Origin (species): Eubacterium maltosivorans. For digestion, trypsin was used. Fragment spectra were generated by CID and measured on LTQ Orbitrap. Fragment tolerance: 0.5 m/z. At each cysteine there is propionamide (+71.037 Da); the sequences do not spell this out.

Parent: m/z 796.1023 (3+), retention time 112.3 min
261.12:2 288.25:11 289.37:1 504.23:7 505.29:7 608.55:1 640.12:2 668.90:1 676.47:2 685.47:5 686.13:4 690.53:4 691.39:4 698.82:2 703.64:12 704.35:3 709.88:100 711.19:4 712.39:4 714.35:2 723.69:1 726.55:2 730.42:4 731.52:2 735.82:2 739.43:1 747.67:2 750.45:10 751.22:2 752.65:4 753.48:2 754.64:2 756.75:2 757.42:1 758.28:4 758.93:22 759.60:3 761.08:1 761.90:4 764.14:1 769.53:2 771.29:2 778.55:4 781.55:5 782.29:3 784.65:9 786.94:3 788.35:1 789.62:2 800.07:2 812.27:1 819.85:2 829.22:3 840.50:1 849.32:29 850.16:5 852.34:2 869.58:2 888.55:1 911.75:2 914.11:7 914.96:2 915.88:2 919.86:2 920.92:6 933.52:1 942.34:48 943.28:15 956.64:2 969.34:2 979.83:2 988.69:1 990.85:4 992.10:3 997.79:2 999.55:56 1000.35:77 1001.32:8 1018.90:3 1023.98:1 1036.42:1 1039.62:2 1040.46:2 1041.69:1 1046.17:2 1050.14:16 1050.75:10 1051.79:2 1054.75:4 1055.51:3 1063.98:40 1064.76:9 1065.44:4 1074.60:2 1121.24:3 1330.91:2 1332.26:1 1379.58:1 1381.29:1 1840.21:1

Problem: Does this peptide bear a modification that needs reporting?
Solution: Negative.

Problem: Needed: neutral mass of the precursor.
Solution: Multiplying (m/z − 1.00728) by 3 gives a neutral mass of 2385.285 Da.

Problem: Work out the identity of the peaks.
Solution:
m/z 288.25: y2+
m/z 730.42: y6+
m/z 999.55: y8+
m/z 849.32: y15++
m/z 1063.98: y19++
m/z 709.88: y19+++
m/z 829.22: b15++
m/z 1050.14: b19++
m/z 1054.75: y19-H2O++
m/z 703.64: y19-H2O+++
m/z 942.34: y17++ or b17++
m/z 731.52: y6+ iso1

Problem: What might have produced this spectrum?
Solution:
1. LFKDGEVVETLVGLRPESELR	confident, 99%

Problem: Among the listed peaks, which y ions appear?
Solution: y2, y6, y8, y15 and y19.